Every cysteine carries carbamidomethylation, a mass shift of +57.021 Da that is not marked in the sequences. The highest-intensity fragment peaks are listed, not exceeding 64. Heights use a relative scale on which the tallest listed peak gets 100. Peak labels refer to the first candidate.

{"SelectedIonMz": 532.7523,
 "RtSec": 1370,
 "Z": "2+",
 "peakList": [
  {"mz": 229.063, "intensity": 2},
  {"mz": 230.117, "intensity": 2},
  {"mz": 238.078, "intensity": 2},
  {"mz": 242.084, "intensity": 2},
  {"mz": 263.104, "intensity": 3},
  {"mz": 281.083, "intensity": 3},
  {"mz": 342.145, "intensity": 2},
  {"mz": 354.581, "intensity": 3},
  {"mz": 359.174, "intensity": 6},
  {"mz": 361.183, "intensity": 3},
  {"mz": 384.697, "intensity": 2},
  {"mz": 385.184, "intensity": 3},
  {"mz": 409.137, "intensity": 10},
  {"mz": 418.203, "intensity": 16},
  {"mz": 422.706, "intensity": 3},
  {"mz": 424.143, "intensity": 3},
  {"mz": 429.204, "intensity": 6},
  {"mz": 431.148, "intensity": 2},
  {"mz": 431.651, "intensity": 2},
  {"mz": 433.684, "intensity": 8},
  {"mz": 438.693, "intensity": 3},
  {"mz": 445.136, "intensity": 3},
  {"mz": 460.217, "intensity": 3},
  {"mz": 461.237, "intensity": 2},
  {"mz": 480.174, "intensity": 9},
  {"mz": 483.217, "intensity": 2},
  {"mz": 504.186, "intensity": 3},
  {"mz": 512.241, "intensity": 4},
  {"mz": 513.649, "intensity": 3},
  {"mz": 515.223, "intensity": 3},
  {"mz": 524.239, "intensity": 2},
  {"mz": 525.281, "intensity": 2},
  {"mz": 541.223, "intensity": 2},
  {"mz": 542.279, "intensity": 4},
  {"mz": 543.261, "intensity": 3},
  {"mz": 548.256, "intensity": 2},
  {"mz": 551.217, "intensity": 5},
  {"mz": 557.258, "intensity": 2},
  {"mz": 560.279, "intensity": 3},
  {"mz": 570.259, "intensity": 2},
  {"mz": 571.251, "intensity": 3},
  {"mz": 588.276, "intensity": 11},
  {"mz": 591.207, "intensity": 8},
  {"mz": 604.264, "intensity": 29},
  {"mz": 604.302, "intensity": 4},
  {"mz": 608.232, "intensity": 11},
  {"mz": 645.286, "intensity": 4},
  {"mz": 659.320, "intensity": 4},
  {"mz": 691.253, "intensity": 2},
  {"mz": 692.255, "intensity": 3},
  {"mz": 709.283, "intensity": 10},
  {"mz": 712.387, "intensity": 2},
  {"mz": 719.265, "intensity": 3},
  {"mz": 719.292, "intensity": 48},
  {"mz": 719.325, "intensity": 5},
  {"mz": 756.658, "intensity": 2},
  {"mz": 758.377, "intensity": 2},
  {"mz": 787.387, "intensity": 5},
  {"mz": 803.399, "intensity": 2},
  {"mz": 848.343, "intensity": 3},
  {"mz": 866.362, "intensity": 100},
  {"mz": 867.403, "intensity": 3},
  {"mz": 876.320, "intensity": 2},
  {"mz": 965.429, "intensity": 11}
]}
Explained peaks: 263.104 is FD internal, 361.183 is y3, 418.203 is y4, 433.684 is y8++, 461.237 is b4, 483.217 is y9++, 515.223 is y5-H2O, 524.239 is p-NH3++, 604.264 is y6, 719.292 is y7, 848.343 is y8-H2O, 866.362 is y8, 965.429 is y9
Suggested sequence: VVFDADGADR
Est. probability: 99%
Molecular formula: C45H69N13O17
Monoisotopic mass: 1063.4934 Da
Precursor mass error: -3.2 ppm
Cleavages seen: 6 of 9
Protein: Formyltetrahydrofolate deformylase (purU, A0A0H3CE68)
Position in protein: 46-55
Species: Caulobacter vibrioides
Measured neutral mass: 1063.490 Da
Residues whose order the peaks leave open: A5-D6, A8-R10

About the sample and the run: Organism: Caulobacter vibrioides NA1000. The sample: strain: NA1000; medium: PYE. Protease for the digest: trypsin. MS instrument: timsTOF Pro.